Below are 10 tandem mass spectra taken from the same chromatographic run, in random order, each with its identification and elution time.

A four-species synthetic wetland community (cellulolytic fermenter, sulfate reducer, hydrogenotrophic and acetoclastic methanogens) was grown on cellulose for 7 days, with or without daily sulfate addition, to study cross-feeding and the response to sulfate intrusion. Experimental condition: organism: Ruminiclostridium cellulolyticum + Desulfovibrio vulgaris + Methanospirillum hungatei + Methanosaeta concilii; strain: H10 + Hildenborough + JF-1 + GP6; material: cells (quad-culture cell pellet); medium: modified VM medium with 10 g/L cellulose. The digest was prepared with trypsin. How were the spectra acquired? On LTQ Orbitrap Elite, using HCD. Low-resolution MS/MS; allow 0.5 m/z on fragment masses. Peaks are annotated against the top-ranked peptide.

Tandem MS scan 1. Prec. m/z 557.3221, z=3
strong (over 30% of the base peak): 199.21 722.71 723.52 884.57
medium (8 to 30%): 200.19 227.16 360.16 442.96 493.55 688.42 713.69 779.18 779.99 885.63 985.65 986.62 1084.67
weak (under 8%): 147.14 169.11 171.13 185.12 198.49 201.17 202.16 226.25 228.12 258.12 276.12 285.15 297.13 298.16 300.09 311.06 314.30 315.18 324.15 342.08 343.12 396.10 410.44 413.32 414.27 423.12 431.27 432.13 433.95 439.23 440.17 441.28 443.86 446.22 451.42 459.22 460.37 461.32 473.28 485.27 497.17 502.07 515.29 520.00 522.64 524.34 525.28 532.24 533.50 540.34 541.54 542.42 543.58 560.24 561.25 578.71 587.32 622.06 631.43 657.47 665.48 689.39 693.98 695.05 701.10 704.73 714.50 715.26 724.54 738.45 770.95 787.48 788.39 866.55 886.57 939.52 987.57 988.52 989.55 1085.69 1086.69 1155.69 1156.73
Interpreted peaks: 147.14 (y(1) +K); 276.12 (y(2) +E); 446.22 (y(4) +GI); 631.43 (y(6) +GK); 688.42 (y(7) +G); 787.48 (y(8) +V); 884.57 (y(9) +P); 442.96 (y(9) 2+); 985.65 (y(10) +T); 493.55 (y(10) 2+); 1084.67 (y(11) +V); 1155.69 (y(12) +A); 622.06 (y(13) 2+ +S); 665.48 (y(14) 2+ +S); 693.98 (y(15) 2+ +G); 722.71 (y(16) 2+ +G); 779.18 (y(17) 2+ +I); 227.16 (b(2) +II); 713.69 (y(16)-H2O 2+); 199.21 (a(2)); 689.39 (y(7) isotope); 885.63 (y(9) isotope); 986.62 (y(10) isotope); 1085.69 (y(11) isotope); 1156.73 (y(12) isotope)
Sequences that fit:
  IIGGSSAVTPVGGKGIEK (0.99)
RT: 21.0 min

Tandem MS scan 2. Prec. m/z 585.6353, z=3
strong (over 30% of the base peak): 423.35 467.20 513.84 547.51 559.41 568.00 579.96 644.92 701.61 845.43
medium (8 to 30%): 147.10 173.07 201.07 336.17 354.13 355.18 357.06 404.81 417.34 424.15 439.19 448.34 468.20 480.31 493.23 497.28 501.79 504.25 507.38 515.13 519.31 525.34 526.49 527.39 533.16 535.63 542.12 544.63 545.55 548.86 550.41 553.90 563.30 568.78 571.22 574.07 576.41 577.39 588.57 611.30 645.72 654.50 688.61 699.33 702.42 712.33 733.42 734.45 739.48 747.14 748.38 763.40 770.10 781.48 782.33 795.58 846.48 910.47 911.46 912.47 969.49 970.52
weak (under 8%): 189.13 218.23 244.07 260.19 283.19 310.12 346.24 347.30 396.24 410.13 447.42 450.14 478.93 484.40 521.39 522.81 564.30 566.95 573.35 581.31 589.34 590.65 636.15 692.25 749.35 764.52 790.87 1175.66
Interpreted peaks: 147.10 (y(1) +K); 260.19 (y(2) +I); 448.34 (y(4) +ST); 563.30 (y(5) +D); 346.24 (y(6) 2+ +K); 748.38 (y(7) +G); 845.43 (y(8) +P); 423.35 (y(8) 2+); 1175.66 (y(11) +SNE); 644.92 (y(12) 2+ +I); 701.61 (y(13) 2+ +L); 770.10 (y(14) 2+ +H); 513.84 (y(14) 3+); 547.51 (y(15) 3+ +T); 354.13 (b(3) +DTH); 467.20 (b(4) +L); 781.48 (b(7) +ISN); 910.47 (b(8) +E); 504.25 (b(9) 2+ +P); 654.50 (b(12) 2+ +GKD); 478.93 (y(9)-H2O 2+); 763.40 (b(7)-H2O); 739.48 (b(14)-H2O 2+); 189.13 (a(2)); 439.19 (a(4)); 579.96 (parent-H2O 3+); 355.18 (b(3) isotope); 468.20 (b(4) isotope); 564.30 (y(5) isotope); 749.35 (y(7) isotope); 764.52 (b(7)-H2O isotope); 846.48 (y(8) isotope); 911.46 (b(8) isotope)
Sequences that fit:
  DTHLISNEPGKDSTIK (0.99)
RT: 17.8 min

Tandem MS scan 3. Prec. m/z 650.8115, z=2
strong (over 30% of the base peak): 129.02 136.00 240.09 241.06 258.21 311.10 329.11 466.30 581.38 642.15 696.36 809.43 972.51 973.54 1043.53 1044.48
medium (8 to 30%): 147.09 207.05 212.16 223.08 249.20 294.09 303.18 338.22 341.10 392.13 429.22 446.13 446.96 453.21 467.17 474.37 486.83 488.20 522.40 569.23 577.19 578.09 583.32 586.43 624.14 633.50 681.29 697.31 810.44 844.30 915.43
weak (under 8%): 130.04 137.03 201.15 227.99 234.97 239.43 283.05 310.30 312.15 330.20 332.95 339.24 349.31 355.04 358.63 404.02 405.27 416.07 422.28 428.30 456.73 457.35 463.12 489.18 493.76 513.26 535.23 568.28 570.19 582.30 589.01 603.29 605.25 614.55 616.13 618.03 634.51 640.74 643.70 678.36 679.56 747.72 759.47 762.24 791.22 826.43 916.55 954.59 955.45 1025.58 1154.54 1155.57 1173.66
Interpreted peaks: 147.09 (y(1) +K); 303.18 (y(2) +R); 466.30 (y(3) +Y); 581.38 (y(4) +D); 696.36 (y(5) +D); 809.43 (y(6) +L); 405.27 (y(6) 2+); 972.51 (y(7) +Y); 486.83 (y(7) 2+); 1043.53 (y(8) +A); 522.40 (y(8) 2+); 586.43 (y(9) 2+ +Q); 258.21 (b(2) +EQ); 329.11 (b(3) +A); 605.25 (b(5) +YL); 678.36 (y(5)-H2O); 955.45 (y(7)-NH3); 1025.58 (y(8)-H2O); 240.09 (b(2)-H2O); 311.10 (b(3)-H2O); 642.15 (parent-H2O 2+); 136.00 (immonium Y); 467.17 (y(3) isotope); 582.30 (y(4) isotope); 697.31 (y(5) isotope); 810.44 (y(6) isotope); 973.54 (y(7) isotope); 1044.48 (y(8) isotope)
Sequences that fit:
  EQAYLDDYRK (0.99)
RT: 16.9 min

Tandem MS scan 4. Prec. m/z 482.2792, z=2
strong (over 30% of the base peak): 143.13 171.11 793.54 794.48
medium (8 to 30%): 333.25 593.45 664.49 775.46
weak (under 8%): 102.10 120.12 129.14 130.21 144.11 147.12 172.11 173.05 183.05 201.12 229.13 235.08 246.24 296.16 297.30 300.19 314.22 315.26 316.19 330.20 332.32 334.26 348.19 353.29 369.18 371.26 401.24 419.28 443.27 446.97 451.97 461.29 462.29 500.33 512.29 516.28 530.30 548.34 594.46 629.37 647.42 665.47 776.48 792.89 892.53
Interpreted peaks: 147.12 (y(1) +K); 246.24 (y(2) +V); 333.25 (y(3) +S); 593.45 (y(5) +LF); 297.30 (y(5) 2+); 664.49 (y(6) +A); 793.54 (y(7) +E); 892.53 (y(8) +V); 446.97 (y(8) 2+); 171.11 (b(2) +AV); 300.19 (b(3) +E); 371.26 (b(4) +A); 129.14 (y(1)-H2O); 229.13 (y(2)-NH3); 775.46 (y(7)-H2O); 143.13 (a(2)); 120.12 (immonium F); 594.46 (y(5) isotope); 665.47 (y(6) isotope); 794.48 (y(7) isotope)
Sequences that fit:
  AVEALFSVK (0.99)
RT: 33.3 min

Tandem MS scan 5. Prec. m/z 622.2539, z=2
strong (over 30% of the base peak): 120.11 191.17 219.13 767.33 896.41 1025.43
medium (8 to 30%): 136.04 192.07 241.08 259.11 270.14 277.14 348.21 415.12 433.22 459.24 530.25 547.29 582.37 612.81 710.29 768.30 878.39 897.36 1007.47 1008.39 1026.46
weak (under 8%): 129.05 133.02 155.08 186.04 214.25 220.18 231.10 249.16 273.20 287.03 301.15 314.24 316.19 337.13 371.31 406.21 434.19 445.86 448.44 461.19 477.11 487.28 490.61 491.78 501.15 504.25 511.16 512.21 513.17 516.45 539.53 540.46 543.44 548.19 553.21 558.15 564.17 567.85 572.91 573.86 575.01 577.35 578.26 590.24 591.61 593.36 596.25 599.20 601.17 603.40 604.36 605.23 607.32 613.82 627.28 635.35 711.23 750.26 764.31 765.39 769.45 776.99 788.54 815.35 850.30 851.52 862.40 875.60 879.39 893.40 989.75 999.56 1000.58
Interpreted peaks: 133.02 (y(1) +N); 270.14 (y(2) +H); 433.22 (y(3) +Y); 547.29 (y(4) +N); 710.29 (y(5) +Y); 767.33 (y(6) +G); 896.41 (y(7) +E); 1025.43 (y(8) +E); 219.13 (b(2) +AF); 348.21 (b(3) +E); 415.12 (y(3)-H2O); 530.25 (y(4)-NH3); 878.39 (y(7)-H2O); 1007.47 (y(8)-H2O); 459.24 (b(4)-H2O); 191.17 (a(2)); 120.11 (immonium F); 136.04 (immonium Y); 434.19 (y(3) isotope); 548.19 (y(4) isotope); 711.23 (y(5) isotope); 768.30 (y(6) isotope); 897.36 (y(7) isotope); 1026.46 (y(8) isotope)
Sequences that fit:
  AFEEGYNYHN (0.99)
RT: 19.7 min

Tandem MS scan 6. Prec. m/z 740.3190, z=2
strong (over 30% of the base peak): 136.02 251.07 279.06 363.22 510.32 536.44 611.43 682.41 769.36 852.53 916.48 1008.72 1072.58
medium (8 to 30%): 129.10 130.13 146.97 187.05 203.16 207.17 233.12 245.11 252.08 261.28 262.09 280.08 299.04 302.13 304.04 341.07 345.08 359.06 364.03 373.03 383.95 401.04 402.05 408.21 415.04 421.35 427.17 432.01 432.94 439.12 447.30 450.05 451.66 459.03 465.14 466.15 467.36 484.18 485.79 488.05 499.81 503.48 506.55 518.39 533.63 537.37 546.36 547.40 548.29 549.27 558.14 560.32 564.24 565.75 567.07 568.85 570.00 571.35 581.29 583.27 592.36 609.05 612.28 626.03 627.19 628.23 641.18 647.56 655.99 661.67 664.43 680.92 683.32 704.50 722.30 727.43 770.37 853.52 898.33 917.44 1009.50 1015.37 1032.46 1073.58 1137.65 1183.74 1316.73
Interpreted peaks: 262.09 (y(2) +DK); 363.22 (y(3) +T); 510.32 (y(4) +F); 611.43 (y(5) +T); 682.41 (y(6) +A); 769.36 (y(7) +S); 916.48 (y(8) +M[+15.9949]); 1015.37 (y(9) +V); 1072.58 (y(10) +G); 1316.73 (y(12) +DE); 279.06 (b(2) +YD); 408.21 (b(3) +E); 465.14 (b(4) +G); 564.24 (b(5) +V); 129.10 (y(1)-H2O); 245.11 (y(2)-NH3); 251.07 (a(2)); 364.03 (y(3) isotope); 612.28 (y(5) isotope); 683.32 (y(6) isotope); 770.37 (y(7) isotope); 917.44 (y(8) isotope); 1073.58 (y(10) isotope)
Sequences that fit:
  YDEGVM[+15.9949]SATFTDK (0.99)
RT: 22.3 min

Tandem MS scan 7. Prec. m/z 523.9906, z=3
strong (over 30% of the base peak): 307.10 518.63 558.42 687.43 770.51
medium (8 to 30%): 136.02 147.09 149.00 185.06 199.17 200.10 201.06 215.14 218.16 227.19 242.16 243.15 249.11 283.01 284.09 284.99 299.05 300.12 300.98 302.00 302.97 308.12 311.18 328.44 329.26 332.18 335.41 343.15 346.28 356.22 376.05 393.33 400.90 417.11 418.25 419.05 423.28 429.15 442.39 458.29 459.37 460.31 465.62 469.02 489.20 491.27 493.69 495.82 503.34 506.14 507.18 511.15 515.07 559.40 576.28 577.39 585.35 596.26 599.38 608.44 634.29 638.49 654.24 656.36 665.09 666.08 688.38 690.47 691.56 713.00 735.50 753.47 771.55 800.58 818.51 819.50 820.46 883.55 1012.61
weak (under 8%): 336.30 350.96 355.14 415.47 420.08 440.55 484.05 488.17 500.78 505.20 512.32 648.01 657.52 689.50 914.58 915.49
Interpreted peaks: 147.09 (y(1) +K); 218.16 (y(2) +A); 346.28 (y(3) +K); 459.37 (y(4) +I); 558.42 (y(5) +V); 687.43 (y(6) +E); 800.58 (y(7) +L); 400.90 (y(7) 2+); 914.58 (y(8) +N); 608.44 (y(11) 2+ +ETA); 665.09 (y(12) 2+ +I); 242.16 (b(2) +KI); 355.14 (b(3) +I); 585.35 (b(5) +ET); 770.51 (b(7) +AN); 883.55 (b(8) +L); 1012.61 (b(9) +E); 559.40 (y(5) isotope); 688.38 (y(6) isotope); 771.55 (b(7) isotope)
Sequences that fit:
  KIIETANLEVIKAK (0.99)
RT: 32.4 min

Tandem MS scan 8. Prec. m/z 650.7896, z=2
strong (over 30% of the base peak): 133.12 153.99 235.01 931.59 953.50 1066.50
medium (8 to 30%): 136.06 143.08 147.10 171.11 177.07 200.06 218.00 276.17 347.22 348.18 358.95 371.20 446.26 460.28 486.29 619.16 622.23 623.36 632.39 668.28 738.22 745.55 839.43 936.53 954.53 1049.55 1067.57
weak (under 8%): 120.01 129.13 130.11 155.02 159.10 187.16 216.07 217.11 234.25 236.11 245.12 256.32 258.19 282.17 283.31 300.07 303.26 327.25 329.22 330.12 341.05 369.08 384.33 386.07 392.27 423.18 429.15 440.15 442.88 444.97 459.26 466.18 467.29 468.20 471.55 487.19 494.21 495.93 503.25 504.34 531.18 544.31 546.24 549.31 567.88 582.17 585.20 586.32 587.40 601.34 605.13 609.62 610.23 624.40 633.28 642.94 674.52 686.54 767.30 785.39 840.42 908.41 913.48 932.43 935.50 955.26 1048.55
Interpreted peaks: 147.10 (y(1) +K); 276.17 (y(2) +E); 347.22 (y(3) +A); 494.21 (y(4) +F); 623.36 (y(5) +E); 738.22 (y(6) +D); 839.43 (y(7) +T); 953.50 (y(8) +N); 1066.50 (y(9) +I); 235.01 (b(2) +SM[+15.9949]); 348.18 (b(3) +I); 129.13 (y(1)-H2O); 130.11 (y(1)-NH3); 258.19 (y(2)-H2O); 329.22 (y(3)-H2O); 935.50 (y(8)-H2O); 1048.55 (y(9)-H2O); 1049.55 (y(9)-NH3); 217.11 (b(2)-H2O); 546.24 (b(5)-NH3); 120.01 (immonium F); 624.40 (y(5) isotope); 840.42 (y(7) isotope); 954.53 (y(8) isotope); 1067.57 (y(9) isotope)
Sequences that fit:
  SM[+15.9949]INTDEFAEK (0.99)
RT: 22.1 min

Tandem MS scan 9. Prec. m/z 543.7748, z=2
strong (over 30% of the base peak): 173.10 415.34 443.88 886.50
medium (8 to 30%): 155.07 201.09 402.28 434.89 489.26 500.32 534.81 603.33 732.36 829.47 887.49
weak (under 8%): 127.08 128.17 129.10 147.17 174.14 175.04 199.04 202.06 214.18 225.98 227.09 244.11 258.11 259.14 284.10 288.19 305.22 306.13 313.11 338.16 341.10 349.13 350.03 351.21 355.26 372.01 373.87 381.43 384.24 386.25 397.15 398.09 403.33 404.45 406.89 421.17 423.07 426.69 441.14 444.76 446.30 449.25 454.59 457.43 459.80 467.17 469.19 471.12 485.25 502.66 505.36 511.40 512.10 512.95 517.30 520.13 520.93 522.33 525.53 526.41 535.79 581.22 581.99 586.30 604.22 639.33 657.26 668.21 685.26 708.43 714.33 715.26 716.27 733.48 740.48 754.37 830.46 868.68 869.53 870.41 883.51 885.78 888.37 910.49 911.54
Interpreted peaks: 147.17 (y(1) +K); 305.22 (y(3) +GT); 402.28 (y(4) +P); 489.26 (y(5) +S); 603.33 (y(6) +N); 732.36 (y(7) +E); 829.47 (y(8) +P); 415.34 (y(8) 2+); 886.50 (y(9) +G); 443.88 (y(9) 2+); 500.32 (y(10) 2+ +I); 201.09 (b(2) +SI); 258.11 (b(3) +G); 129.10 (y(1)-H2O); 288.19 (y(3)-NH3); 384.24 (y(4)-H2O); 714.33 (y(7)-H2O); 434.89 (y(9)-H2O 2+); 173.10 (a(2)); 534.81 (parent-H2O 2+); 403.33 (y(4) isotope); 604.22 (y(6) isotope); 733.48 (y(7) isotope); 830.46 (y(8) isotope); 887.49 (y(9) isotope)
Sequences that fit:
  SIGPENSPGTK (0.99)
RT: 11.3 min

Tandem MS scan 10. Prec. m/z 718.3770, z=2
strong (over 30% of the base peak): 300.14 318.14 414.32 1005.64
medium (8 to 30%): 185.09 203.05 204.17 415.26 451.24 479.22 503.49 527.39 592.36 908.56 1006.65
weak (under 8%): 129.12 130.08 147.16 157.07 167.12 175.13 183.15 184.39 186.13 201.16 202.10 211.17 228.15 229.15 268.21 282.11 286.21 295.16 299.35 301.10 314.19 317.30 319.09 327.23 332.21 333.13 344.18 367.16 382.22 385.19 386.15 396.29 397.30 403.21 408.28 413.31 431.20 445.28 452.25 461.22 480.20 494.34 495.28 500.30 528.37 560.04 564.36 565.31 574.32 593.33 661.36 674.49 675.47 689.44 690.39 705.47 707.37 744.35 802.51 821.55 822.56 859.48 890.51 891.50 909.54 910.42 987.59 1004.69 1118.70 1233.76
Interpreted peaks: 204.17 (y(2) +GK); 317.30 (y(3) +L); 414.32 (y(4) +P); 527.39 (y(5) +I); 674.49 (y(6) +F); 821.55 (y(7) +F); 908.56 (y(8) +S); 1005.64 (y(9) +P); 503.49 (y(9) 2+); 203.05 (b(2) +DS); 318.14 (b(3) +D); 431.20 (b(4) +L); 129.12 (y(1)-H2O); 396.29 (y(4)-H2O); 185.09 (b(2)-H2O); 300.14 (b(3)-H2O); 413.31 (b(4)-H2O); 175.13 (a(2)); 403.21 (a(4)); 415.26 (y(4) isotope); 675.47 (y(6) isotope); 822.56 (y(7) isotope); 1006.65 (y(9) isotope)
Sequences that fit:
  DSDLPSFFIPLGK (0.99)
RT: 51.7 min